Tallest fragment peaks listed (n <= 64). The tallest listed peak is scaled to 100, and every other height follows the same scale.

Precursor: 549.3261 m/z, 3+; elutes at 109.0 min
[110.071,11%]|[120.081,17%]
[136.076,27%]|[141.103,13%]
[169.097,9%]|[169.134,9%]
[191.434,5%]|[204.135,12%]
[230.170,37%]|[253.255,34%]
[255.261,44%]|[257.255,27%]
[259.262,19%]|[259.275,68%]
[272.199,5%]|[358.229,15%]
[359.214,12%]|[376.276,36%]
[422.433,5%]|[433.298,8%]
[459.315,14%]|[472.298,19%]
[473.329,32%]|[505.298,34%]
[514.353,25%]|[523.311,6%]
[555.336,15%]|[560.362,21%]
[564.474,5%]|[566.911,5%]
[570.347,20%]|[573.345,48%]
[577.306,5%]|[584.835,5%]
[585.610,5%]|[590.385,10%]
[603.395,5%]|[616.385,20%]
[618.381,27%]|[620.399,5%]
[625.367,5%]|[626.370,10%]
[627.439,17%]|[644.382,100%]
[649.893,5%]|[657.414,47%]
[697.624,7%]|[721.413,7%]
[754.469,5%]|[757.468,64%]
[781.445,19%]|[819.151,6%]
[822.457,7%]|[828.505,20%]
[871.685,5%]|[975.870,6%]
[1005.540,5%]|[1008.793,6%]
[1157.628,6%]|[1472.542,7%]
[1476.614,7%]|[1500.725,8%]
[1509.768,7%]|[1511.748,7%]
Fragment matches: y(1) +K[+229.1629] = 376.28, y(2) +M[+15.9949] = 523.31, y(4) +PT = 721.41, b(1) +[+229.1629]-E = 359.21, b(2) +I = 472.30, b(3) +T = 573.35, b(4) +A = 644.38, b(5) +L = 757.47, b(6) +A = 828.51, y(2)-CH4SO = 459.32, y(2)-H2O = 505.30, y(3)-CH4SO = 560.36, y(4)-CH4SO = 657.41, y(5)-CH4SO = 754.47, b(3)-H2O = 555.34, b(4)-H2O = 626.37, a(4) = 616.39, tag ion = 230.17
Leading candidate: [+229.1629]-EITALAPPTM[+15.9949]K[+229.1629]
ID confidence: 99%
Modifications: a TMT 6/10/11-plex tag on the N-terminus, oxidation on M10 and a TMT 6/10/11-plex tag on K11
Chemical formula: C68[13C]8H130N14[15N]2O21S
Error: +2.3 ppm
Explained intensity: 46%
Neutral mass: 1644.956 Da

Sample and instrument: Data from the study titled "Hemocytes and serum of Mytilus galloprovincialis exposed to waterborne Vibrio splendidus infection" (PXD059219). In terms of species, the sample is from Mytilus galloprovincialis. Sample details: run type: fraction series; material: hemocytes; tmt mix: 5 control and 5 Vibrio splendidus infected pools; fraction: high pH fraction 6. Digestion of the proteins employed trypsin. MS used: LTQ Orbitrap Elite.